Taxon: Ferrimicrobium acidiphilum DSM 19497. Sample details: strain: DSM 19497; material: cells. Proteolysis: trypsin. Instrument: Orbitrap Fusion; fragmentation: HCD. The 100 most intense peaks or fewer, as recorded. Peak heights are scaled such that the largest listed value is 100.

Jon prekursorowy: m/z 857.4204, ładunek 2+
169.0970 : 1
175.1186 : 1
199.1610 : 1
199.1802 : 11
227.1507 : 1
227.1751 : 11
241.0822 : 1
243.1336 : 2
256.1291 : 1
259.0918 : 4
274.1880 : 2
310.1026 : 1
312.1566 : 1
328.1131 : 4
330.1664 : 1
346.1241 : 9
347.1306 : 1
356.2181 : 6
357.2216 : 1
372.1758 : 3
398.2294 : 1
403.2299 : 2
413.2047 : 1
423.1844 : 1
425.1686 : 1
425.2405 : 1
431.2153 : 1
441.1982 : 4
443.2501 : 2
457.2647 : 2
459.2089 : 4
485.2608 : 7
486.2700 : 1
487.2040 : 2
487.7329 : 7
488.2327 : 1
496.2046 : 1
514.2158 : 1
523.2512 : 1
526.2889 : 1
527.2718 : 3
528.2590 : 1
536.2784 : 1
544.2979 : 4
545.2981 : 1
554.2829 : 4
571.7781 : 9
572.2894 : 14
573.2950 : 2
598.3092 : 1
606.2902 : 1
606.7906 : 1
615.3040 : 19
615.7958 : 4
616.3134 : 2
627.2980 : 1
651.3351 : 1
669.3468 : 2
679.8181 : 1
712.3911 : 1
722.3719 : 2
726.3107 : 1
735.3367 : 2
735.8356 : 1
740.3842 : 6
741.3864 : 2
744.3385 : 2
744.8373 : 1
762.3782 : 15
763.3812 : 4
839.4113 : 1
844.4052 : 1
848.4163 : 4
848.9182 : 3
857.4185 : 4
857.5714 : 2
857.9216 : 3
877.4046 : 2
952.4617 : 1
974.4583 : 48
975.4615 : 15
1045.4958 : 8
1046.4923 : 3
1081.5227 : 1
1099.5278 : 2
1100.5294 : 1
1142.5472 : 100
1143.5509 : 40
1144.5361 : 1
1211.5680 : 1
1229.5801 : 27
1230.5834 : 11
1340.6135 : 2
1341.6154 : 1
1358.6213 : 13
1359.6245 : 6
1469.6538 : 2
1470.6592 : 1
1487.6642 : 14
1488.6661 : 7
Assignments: 175.1186 [y1+], 274.1880 [y2+], 403.2299 [y3+], 615.3040 [y5+], 762.3782 [y6+], 877.4046 [y7+], 974.4583 [y8+], 487.7329 [y8++], 1045.4958 [y9+], 523.2512 [y9++], 1142.5472 [y10+], 571.7781 [y10++], 1229.5801 [y11+], 1358.6213 [y12+], 679.8181 [y12++], 1487.6642 [y13+], 744.3385 [y13++], 227.1751 [b2+], 356.2181 [b3+], 485.2608 [b4+], 572.2894 [b5+], 669.3468 [b6+], 740.3842 [b7+], 952.4617 [b9+], 1099.5278 [b10+], 1211.5680 [y11-H2O+], 606.2902 [y11-H2O++], 1340.6135 [y12-H2O+], 1469.6538 [y13-H2O+], 735.3367 [y13-H2O++], 554.2829 [b5-H2O+], 651.3351 [b6-H2O+], 722.3719 [b7-H2O+], 1081.5227 [b10-H2O+], 199.1802 [a2+], 457.2647 [a4+], 544.2979 [a5+], 712.3911 [a7+], 848.4163 [precursor-H2O++], 857.4185 [precursor++], 169.0970 [internal-PA], 241.0822 [internal-EE-H2O], 243.1336 [internal-IE], 256.1291 [internal-SPA], 259.0918 [internal-EE], 328.1131 [internal-EES-H2O], 346.1241 [internal-EES], 372.1758 [internal-IEE], 441.1982 [internal-PDEV], 459.2089 [internal-IEES], 347.1306 [internal-EES 13C], 357.2216 [b3+ 13C], 488.2327 [y8++ 13C], 545.2981 [a5+ 13C], 573.2950 [b5+ 13C], 606.7906 [y11-H2O++ 13C], 735.8356 [y13-H2O++ 13C], 741.3864 [b7+ 13C], 744.8373 [y13++ 13C], 763.3812 [y6+ 13C], 848.9182 [precursor-H2O++ 13C], 857.9216 [precursor++ 13C], 975.4615 [y8+ 13C], 1046.4923 [y9+ 13C], 1100.5294 [b10+ 13C], 1143.5509 [y10+ 13C], 1230.5834 [y11+ 13C], 1341.6154 [y12-H2O+ 13C], 1359.6245 [y12+ 13C], 1470.6592 [y13-H2O+ 13C], 1488.6661 [y13+ 13C]
Suggested sequence: LIEESPAPDFPDEVR 99%
Mods: none; Elemental formula: C76H116N18O27; Monoisotopic mass: 1712.8257 Da; Share of listed intensity explained: 94%; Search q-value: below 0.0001; Protein: biotin carboxylase (accA1, A0A0D8FYI1); Precursor neutral mass: 1712.826 Da; Stretches of unproven order: P11-D12